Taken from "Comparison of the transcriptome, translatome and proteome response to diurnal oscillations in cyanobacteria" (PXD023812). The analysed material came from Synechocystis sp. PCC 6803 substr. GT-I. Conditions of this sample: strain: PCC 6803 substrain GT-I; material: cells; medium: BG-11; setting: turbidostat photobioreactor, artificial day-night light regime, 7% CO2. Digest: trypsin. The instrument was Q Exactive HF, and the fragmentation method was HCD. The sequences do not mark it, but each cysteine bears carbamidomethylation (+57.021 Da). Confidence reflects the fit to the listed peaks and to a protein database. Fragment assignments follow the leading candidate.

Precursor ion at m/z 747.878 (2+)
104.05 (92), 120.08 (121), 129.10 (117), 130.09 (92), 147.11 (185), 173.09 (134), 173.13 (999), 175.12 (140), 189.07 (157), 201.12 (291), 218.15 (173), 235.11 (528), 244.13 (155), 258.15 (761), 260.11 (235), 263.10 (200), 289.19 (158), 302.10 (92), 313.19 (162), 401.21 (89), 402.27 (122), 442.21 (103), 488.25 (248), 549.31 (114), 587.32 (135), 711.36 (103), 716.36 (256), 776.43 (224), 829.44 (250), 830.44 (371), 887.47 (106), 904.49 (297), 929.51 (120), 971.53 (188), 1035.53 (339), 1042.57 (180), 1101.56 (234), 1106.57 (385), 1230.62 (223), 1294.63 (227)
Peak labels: imm(M) (104.05), y1-18 (129.10), y1-17 (130.09), y1 (147.11), a2 (173.13), int GM (189.07), b2 (201.12), y2 (218.15), b3 (258.15), int MQ (260.11), y3 (289.19), y4 (402.27), b5-18 (442.21), y5 (549.31), y7 (776.43), y8-17 (887.47), y8 (904.49), y9-64 (971.53), y9 (1035.53), y10-64 (1042.57), y10 (1106.57), y12 (1294.63)
Putative peptide: SIGMAMQNLM[Oxidation]LAAK 0.99
Elemental formula: C62H111N17O19S3
Matched intensity: 61%
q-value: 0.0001
Precursor neutral mass: 1493.741 Da
Order not fixed by the main ion series: S1-I2, N8-L9
Looks chimeric with: DFEGDVIEVSPER/2 at m/z 746.35, with y1 (175.12), b2 (263.10), y3 (401.21), y4 (488.25), y5 (587.32), y6 (716.36), y7 (829.44)